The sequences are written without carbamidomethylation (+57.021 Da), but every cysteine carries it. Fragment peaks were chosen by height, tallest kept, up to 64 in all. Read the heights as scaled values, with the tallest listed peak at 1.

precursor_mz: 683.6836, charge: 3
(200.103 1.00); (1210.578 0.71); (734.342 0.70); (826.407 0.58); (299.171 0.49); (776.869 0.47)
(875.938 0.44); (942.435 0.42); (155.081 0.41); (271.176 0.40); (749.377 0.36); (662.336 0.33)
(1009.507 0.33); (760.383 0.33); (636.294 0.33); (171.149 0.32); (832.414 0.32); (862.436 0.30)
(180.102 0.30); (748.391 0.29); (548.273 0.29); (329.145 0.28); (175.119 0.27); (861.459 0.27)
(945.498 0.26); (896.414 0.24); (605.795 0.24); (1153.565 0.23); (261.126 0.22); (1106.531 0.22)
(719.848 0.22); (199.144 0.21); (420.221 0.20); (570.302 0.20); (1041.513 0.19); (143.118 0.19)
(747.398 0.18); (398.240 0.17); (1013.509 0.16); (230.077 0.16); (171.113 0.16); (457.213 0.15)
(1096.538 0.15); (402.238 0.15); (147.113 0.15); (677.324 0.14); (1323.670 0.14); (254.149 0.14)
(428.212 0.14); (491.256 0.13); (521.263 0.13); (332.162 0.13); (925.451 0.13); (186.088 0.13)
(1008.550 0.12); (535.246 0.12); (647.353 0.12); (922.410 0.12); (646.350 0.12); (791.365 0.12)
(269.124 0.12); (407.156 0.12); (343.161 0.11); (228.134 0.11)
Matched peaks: [(175.12, "y(1) +R"), (491.26, "y(4) +QST"), (548.27, "y(5) +G"), (677.32, "y(6) +E"), (734.34, "y(7) +G"), (862.44, "y(8) +K"), (1009.51, "y(9) +F"), (1096.54, "y(10) +S"), (1153.57, "y(11) +G"), (1210.58, "y(12) +G"), (605.80, "y(12)^2"), (1323.67, "y(13) +L"), (662.34, "y(13)^2"), (719.85, "y(14)^2 +D"), (776.87, "y(15)^2 +N"), (826.41, "y(16)^2 +V"), (875.94, "y(17)^2 +V"), (200.10, "b(3) +GAA"), (299.17, "b(4) +V"), (398.24, "b(5) +V"), (271.18, "a(4)"), (143.12, "internal AV-CO"), (171.11, "internal AV"), (171.15, "internal VV-CO"), (186.09, "internal GQ"), (199.14, "internal VV"), (228.13, "internal LGG"), (230.08, "internal ND"), (329.15, "internal VND"), (343.16, "internal NDL"), (420.22, "internal GSFK"), (428.21, "internal VVND")]
Leading candidate: GAAVVVNDLGGSFKGEGQSTR, probability 99%
Chemical formula: C86H141N27O31; Theoretical neutral mass: 2048.0287 Da; Mass error: +0.1 ppm; Source protein: Peroxisomal multifunctional enzyme type 2 (DPMN_113046, A0A9D4KHP8); Location: 33-53; Species: Dreissena polymorpha

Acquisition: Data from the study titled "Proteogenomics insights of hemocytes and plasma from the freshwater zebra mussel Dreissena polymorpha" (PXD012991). Source organism: Dreissena polymorpha. Protease: trypsin. Note that the instrument was Q Exactive.